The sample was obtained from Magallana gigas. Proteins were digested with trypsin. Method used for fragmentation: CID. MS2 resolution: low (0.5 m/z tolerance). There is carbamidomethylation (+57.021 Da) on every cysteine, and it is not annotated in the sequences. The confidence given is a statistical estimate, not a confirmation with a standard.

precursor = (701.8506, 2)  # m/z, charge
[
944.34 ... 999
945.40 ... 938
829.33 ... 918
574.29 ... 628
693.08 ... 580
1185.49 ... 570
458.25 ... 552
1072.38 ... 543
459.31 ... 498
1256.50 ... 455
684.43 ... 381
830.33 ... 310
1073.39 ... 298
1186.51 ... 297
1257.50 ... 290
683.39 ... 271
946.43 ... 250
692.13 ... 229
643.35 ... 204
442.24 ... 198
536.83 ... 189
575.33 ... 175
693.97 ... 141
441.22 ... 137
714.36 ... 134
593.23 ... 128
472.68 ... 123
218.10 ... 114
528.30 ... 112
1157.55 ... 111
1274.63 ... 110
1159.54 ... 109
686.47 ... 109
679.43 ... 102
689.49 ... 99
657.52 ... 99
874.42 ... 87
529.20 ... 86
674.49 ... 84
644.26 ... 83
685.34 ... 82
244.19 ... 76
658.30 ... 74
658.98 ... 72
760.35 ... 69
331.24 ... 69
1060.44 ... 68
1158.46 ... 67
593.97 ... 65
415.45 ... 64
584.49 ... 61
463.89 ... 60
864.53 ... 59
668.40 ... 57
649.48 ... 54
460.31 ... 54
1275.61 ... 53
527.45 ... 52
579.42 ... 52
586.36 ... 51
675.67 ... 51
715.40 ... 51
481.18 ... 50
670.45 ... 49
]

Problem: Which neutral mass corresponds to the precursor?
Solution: M = (m/z − 1.00728) × 2 = 1401.687 Da.

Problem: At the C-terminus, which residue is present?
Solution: K, that is, lysine.

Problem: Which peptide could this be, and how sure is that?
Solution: SRVDANADDQIAK - 0.99

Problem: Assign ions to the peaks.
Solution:
- 944.34: b9
- 945.40: y9
- 829.33: b8
- 574.29: y5
- 693.08: precursor-H2O^2+
- 1185.49: b11
- 458.25: b4
- 1072.38: b10
- 1256.50: b12
- 830.33: b8 13C
- 1073.39: b10 13C
- 1186.51: b11 13C
- 1257.50: b12 13C
- 946.43: y9 13C
- 643.35: b6
- 442.24: y4-NH3
- 536.83: b10^2+
- 575.33: y5 13C
- 441.22: y4-H2O or b4-NH3
- 714.36: b7
- 593.23: b11^2+
- 472.68: b9^2+
- 218.10: y2
- 1157.55: a11
- 1159.54: y11
- 689.49: y6
- 874.42: y8
- 529.20: b5
- 644.26: b6 13C
- 244.19: b2
- 760.35: y7
- 331.24: y3
- 1060.44: y10
- 649.48: y12-H2O^2+
- 715.40: b7 13C